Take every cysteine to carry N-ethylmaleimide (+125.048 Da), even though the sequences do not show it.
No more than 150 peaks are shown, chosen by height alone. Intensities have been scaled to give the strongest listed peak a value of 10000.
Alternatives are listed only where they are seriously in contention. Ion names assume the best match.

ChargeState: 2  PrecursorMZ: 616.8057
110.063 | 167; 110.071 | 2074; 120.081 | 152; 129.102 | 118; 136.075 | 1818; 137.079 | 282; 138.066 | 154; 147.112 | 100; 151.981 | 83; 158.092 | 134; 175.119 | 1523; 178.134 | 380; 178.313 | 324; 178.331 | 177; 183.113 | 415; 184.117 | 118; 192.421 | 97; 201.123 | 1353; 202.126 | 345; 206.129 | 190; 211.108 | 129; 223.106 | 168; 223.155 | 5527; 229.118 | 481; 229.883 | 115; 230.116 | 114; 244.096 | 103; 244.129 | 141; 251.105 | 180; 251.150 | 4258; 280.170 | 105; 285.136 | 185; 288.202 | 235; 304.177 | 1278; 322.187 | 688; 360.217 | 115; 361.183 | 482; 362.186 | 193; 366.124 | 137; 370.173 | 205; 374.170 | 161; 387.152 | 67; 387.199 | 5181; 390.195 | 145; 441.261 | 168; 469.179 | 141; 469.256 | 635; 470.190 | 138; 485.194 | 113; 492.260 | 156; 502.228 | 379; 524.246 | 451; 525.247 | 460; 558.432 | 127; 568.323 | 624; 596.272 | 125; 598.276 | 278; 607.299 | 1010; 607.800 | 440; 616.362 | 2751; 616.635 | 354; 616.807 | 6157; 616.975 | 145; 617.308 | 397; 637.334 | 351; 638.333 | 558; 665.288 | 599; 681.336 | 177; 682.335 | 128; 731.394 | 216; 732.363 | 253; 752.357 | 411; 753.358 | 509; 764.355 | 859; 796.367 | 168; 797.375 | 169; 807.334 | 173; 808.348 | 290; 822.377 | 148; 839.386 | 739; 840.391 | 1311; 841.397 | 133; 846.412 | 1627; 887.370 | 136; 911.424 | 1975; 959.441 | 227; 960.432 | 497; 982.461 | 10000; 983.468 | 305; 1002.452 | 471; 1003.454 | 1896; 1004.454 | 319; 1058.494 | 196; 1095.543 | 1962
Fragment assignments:
mz,ion
110.071,immonium H
120.081,immonium F
136.075,immonium Y
137.079,immonium Y M+1
158.092,y1-NH3
175.119,y1
223.155,a2
251.150,b2
304.177,b3-H2O
322.187,b3
370.173,y3-NH3
374.170,y6-NH3++
387.199,y3
441.261,a4
469.256,b4
485.194,y4-NH3
502.228,y4
568.323,b5
616.807,precursor++
617.308,precursor++ M+1
665.288,y5
764.355,y6
846.412,b7
911.424,y7
982.461,y8
983.468,y8 M+1
1058.494,b9
1095.543,y9
Top hit: HIAFVYDPDR (99%)
Elemental formula: C57H81N15O16
Precursor error: -1.4 ppm
Matched intensity: 68%
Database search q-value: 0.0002
Apparently also in the isolation window: EVYSDLYGER (2+, m/z 615.78): b2 229.118, y3 361.183, y4 524.246, y5 637.334, y6 752.357, y7 839.386, y8 1002.452

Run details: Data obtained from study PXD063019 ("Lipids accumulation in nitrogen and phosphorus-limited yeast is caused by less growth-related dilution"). Species in the dataset: Yarrowia lipolytica and Rhodotorula toruloides. The proteins were cleaved with trypsin. Dissociation method: HCD.